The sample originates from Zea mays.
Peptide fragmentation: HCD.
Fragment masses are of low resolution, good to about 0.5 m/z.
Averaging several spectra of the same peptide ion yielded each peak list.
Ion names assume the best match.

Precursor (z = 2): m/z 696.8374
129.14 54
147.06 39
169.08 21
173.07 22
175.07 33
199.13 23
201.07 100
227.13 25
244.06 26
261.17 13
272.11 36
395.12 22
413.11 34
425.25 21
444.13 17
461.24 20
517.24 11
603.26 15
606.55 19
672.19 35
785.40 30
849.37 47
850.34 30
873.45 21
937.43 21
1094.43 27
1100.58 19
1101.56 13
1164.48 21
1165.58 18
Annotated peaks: y1 +K 147.06; y5 461.24; y9 849.37; y9²⁺ 425.25; y12 +SDL 1164.48; y1-H2O 129.14; y5-NH3 444.13; b4-H2O 413.11; b11-H2O 1100.58; a2 201.07; y9 iso1 850.34; b11-H2O iso1 1101.56; y12 iso1 1165.58
Peptide matches:
  EVSDLLM[Oxidation]GAADGAK (0.90)
PTMs: oxidation on M7
Chemical formula: C57H97N15O23S
Order not fixed by the main ion series: E1-V2, S3-L5, L6-A9, A10-A13